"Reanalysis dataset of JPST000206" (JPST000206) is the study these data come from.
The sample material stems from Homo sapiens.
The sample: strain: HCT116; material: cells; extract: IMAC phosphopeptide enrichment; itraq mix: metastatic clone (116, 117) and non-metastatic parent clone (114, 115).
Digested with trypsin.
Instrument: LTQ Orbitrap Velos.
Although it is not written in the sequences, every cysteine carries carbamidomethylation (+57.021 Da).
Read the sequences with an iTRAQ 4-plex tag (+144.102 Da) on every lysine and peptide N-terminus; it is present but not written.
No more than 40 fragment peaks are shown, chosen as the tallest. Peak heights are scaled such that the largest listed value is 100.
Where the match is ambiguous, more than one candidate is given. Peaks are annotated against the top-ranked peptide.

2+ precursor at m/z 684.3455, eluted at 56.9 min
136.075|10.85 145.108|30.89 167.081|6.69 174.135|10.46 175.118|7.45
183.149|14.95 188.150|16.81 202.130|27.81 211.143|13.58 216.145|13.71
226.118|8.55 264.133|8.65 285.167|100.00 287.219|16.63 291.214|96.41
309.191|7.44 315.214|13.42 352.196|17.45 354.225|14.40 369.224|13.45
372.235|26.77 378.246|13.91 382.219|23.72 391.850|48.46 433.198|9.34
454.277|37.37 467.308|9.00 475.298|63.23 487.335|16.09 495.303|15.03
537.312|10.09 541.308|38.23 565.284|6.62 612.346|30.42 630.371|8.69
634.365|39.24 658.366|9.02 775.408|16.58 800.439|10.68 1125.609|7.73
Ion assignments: imm Y = 136.075, cleaved tag = 145.108, int. PL-CO = 183.149, a1 = 188.150, int. PL = 211.143, b1 = 216.145, b2-H3PO4 = 285.167, y1 = 291.214, b3-H3PO4 = 382.219, y2 = 454.277, b4-H3PO4 = 495.303, y3 = 541.308, y4 = 612.346, b5-H3PO4 = 658.366, y5 = 775.408
Suggested sequence: AS[Phospho]PLYASYK, 0.99
Mods: phosphorylation on S2 | Molecular formula: C55[13C]6H95N12[15N]2O19P | Calculated mass: 1366.6778 Da | Share of listed intensity explained: 53% | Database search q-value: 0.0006 | Protein: Brain-enriched guanylate kinase-associated protein (BEGAIN, Q9BUH8) | Position in protein: 464-472 | Protein's organism: Homo sapiens | Neutral mass: 1366.676 Da | Stretches of unproven order: S2-L4